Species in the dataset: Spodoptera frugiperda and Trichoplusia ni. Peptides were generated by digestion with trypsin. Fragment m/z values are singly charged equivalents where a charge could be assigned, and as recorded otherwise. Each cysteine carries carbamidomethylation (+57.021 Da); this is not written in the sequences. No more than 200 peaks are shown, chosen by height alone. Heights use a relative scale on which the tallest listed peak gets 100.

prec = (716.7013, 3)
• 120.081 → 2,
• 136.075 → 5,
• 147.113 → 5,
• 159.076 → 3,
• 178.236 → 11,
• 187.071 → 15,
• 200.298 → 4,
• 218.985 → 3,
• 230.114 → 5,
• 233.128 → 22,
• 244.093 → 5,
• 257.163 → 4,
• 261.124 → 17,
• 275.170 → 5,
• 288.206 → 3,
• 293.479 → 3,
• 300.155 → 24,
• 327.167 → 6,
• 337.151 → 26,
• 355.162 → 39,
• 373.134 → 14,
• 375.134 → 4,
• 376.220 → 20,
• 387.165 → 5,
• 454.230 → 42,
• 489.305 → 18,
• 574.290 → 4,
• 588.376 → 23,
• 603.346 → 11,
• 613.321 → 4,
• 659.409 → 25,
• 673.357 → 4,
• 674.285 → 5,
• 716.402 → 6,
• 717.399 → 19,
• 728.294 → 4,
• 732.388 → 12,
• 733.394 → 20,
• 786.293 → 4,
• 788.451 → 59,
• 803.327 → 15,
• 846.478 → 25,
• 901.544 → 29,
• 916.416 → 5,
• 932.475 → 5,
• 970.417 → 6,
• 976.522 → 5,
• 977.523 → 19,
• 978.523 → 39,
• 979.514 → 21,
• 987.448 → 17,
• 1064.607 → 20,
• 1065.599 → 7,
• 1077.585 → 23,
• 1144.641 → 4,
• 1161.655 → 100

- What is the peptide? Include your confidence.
  DALMNEELAPYIEAVLTQK - 0.99

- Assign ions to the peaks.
  136.08 imm Y, 147.11 y1, 159.08 a2, 187.07 b2, 230.11 int TQ, 233.13 int PY-CO, 244.09 int NE, 257.16 y2-H2O, 261.12 int PY, 275.17 y2, 300.16 b3, 373.13 int NEE, 375.13 int MNE, 376.22 y3, 489.31 y4, 574.29 int PYIEA, 588.38 y5, 659.41 y6, 673.36 int PYIEAV, 674.29 b6, 786.29 b7-NH3, 788.45 y7, 803.33 b7, 901.54 y8, 916.42 b8, 970.42 b9-NH3, 987.45 b9, 1064.61 y9, 1144.64 y10-NH3, 1161.66 y10

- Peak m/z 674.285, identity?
  The peak at m/z 674.285 comes from b6, that is, the first 6 residues (DALMNE), charge 1+.

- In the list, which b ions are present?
  b2, b3, b6, b7, b8 and b9.